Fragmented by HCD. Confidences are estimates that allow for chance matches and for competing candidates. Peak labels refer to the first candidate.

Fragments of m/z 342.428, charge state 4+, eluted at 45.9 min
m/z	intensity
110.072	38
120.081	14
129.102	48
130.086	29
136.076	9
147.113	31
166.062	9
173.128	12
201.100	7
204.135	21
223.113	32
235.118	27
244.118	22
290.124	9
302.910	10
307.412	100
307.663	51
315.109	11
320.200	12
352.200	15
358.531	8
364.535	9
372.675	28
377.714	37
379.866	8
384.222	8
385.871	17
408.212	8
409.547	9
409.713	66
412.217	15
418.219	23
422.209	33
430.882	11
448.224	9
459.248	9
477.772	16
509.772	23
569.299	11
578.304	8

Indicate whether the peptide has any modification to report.
Yes, this peptide has oxidation on M10.

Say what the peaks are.
y1 +K: 147.113
y2 +G: 204.135
y4 +PM(ox): 448.224
y6++ +RV: 352.200
y7++ +D: 409.713
y8++ +V: 459.248
y9++ +T: 509.772
y10++ +H: 578.304
y10+++: 385.871
y11+++ +P: 418.219
y1-H2O: 129.102
y1-NH3: 130.086
y4-CH4SO: 384.222
y6-CH4SO++: 320.200
y7-CH4SO++: 377.714
y9-CH4SO++: 477.772
y10-H2O++: 569.299
imm H: 110.072

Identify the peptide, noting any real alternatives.
NPHTVDRVPM(ox)GK
Reliability: 99%